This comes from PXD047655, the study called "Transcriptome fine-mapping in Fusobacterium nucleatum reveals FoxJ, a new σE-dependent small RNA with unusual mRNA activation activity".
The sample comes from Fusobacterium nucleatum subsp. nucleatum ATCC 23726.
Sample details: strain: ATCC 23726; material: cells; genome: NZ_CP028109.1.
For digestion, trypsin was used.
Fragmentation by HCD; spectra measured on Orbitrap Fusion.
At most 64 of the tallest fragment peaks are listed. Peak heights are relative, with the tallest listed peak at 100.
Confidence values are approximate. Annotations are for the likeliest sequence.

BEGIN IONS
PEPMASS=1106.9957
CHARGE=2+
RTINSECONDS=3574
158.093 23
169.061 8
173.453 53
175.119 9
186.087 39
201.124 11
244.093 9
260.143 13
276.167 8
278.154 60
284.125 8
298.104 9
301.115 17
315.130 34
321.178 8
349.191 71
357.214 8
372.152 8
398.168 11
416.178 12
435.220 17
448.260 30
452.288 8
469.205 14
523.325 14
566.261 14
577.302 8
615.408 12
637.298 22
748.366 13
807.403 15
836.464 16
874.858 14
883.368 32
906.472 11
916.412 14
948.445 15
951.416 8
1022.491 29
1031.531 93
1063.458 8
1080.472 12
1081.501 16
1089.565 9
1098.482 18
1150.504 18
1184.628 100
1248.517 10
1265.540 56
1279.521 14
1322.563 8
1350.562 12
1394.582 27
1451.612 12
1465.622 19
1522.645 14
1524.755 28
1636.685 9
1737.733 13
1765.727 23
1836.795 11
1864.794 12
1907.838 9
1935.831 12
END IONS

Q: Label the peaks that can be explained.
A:
y_2 +MK	278.15
y_3 +A	349.19
y_4 +V	448.26
y_5 +E	577.30
y_7 +GN	748.37
y_9 +EA	948.45
b_2 +NA	186.09
b_3 +E	315.13
b_4 +T	416.18
b_9	916.41
b_11 +YA	1150.50
b_12 +D	1265.54
b_13 +E	1394.58
b_14 +A	1465.62
b_15 +G	1522.65
b_16 +N	1636.69
b_17 +E	1765.73
b_17 2+	883.37
b_18 +V	1864.79
b_19 +A	1935.83
y_2-H2O	260.14
b_2-NH3	169.06
b_3-NH3	298.10
b_4-H2O	398.17
b_5-H2O	469.21
b_12-NH3	1248.52
b_17-NH3 2+	874.86
a_2	158.09
a_17	1737.73
a_18	1836.80
a_19	1907.84
precursor-NH3 2+	1098.48
int. NE	244.09
int. GNE	301.12
int. EAGN	372.15

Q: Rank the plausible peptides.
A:
  NAETASGERYADEAGNEVAMK	0.99